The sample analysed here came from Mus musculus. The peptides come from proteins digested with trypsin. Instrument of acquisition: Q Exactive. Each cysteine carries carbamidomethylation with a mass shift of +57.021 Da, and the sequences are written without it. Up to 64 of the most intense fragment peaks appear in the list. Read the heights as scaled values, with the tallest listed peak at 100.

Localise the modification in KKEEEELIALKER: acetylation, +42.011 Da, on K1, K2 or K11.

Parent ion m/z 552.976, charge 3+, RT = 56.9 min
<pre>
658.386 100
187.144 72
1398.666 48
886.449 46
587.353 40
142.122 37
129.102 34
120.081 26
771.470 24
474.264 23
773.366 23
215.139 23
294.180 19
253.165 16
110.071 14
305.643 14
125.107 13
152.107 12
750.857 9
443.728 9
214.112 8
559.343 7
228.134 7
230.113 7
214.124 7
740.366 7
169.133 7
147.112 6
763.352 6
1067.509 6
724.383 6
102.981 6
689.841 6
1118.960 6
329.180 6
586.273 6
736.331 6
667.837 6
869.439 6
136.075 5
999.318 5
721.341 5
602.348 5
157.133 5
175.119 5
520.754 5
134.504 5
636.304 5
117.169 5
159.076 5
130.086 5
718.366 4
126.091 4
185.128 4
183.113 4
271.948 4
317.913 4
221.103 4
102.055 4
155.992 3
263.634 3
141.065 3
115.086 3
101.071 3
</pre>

Localized to K11: KKEEEELIALK(ac)ER. Supporting ion data: y4 at 587.353, y5 at 658.386 and b7 at 886.449. Fit: K11, not K2. Placement on K11 fits y4 at 587.353, y5 at 658.386 and b7 at 886.449; placement on K1 does not.

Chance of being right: 99%
Identified fragments:
mz,ion
102.055,imm. E
126.091,imm. K(ac)-NH3
129.102,b2++
175.119,y1
294.180,y4++
443.728,b7++
474.264,y3
587.353,y4
658.386,y5
771.470,y6
773.366,b6
886.449,b7